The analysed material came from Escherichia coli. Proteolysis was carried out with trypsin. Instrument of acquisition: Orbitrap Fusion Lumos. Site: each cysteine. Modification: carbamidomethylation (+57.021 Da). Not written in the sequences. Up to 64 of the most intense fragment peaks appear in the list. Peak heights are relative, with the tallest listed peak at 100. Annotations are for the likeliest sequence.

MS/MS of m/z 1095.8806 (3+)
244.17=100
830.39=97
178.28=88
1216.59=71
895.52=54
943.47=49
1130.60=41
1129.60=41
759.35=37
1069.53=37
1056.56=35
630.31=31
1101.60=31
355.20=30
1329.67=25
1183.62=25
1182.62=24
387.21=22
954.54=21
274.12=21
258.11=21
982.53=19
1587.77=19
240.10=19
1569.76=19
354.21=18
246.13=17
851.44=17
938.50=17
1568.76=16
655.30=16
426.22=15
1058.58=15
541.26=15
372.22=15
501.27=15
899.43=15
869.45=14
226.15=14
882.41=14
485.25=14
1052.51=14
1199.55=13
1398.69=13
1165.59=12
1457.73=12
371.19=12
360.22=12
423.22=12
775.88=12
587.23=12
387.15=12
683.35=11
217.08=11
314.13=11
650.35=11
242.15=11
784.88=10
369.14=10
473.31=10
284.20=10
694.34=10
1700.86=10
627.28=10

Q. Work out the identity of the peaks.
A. 217.08 (int TD), 226.15 (y2-18), 240.10 (int EQ-18), 242.15 (int QI), 244.17 (y2), 246.13 (int IC-28), 258.11 (int EQ), 274.12 (int IC), 284.20 (b3), 314.13 (int PTD), 354.21 (y3-18), 355.20 (y3-17), 369.14 (int EEQ-18), 371.19 (int IEQ), 372.22 (y3), 387.15 (int EEQ), 387.21 (int ICL), 501.27 (y4), 541.26 (int PTDNL), 630.31 (y5), 655.30 (int PTDNLN), 694.34 (b7-17), 759.35 (y6), 784.88 (y13-18^2), 830.39 (y7), 938.50 (b9), 943.47 (y8), 1052.51 (y18^2), 1056.56 (y9), 1069.53 (b10), 1165.59 (b11-17), 1182.62 (b11), 1183.62 (b11 isotope), 1199.55 (y10-17), 1216.59 (y10), 1329.67 (y11), 1398.69 (b13), 1457.73 (y12), 1568.76 (b15-18), 1569.76 (b15-17)

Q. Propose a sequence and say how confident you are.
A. LGLPTDNLNMLSETSIEQICLIAEEEQPK - 99%

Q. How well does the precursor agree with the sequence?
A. Error +1.3 ppm vs. calculated m/z 1095.8791.